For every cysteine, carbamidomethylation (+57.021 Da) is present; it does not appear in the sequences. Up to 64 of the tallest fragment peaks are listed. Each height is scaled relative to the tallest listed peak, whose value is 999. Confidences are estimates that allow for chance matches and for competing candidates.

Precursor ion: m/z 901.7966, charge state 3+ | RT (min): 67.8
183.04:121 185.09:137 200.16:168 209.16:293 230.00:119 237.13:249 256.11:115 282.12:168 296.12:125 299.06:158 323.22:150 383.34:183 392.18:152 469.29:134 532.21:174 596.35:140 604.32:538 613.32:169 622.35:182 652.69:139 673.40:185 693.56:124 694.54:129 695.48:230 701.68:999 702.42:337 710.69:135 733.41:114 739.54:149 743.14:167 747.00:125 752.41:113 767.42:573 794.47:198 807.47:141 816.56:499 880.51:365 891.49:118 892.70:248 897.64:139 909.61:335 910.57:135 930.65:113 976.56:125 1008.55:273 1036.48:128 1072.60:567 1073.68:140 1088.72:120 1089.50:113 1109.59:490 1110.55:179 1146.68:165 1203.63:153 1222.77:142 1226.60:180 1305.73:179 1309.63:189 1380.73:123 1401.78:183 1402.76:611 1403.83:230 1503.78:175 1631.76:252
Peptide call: HVPVVYVDYPGPASLTQIYGTFNR[Label:13C(6)15N(4)]
How sure: almost certain, 99%
Mass error: -1.9 ppm; Intensity explained: 50%; Bond coverage: 17 of 23; Protein: Cytoplasmic dynein 1 heavy chain 1 (DYNC1H1, Q14204)
Peak identities:
185.09,y1
209.16,a2
237.13,b2
299.06,y2
532.21,b5
604.32,y5
695.48,b6
739.54,y13^2
767.42,y6
794.47,b7
807.47,y15-H2O^2
816.56,y15^2
880.51,y7
891.49,b8-H2O
909.61,b8
910.57,b8 13C
1008.55,y8
1072.60,b9
1073.68,b9 13C
1109.59,y9
1110.55,y9 13C
1222.77,y10
1226.60,b11
1305.73,b12-H2O
1309.63,y11
1380.73,y12
1631.76,y15

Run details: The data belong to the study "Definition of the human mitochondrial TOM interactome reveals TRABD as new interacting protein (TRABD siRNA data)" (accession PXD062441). Taxonomy: Homo sapiens. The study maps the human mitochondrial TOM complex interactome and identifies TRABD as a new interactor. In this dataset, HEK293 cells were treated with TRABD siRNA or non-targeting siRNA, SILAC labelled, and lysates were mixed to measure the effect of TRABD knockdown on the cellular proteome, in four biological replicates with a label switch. SILAC-labelled HEK293 Flp-In T-REx cells, siRNA knockdown for 72 h, equal lysate amounts mixed, urea lysis, reduction/alkylation, tryptic in-solution digestion; Vanquish Neo UHPLC coupled to Orbitrap Ascend Tribrid. Sample details: strain: HEK293 Flp-In T-REx; material: whole cell lysate; medium: SILAC DMEM high glucose with 10% dialyzed FBS; time: 72 h after siRNA transfection; silac mix: TRABD siRNA versus non-targeting siRNA. Proteins were cut into peptides with trypsin. The spectra come from Orbitrap Ascend, and fragmentation was by HCD. Low-resolution MS/MS; allow 0.5 m/z on fragment masses.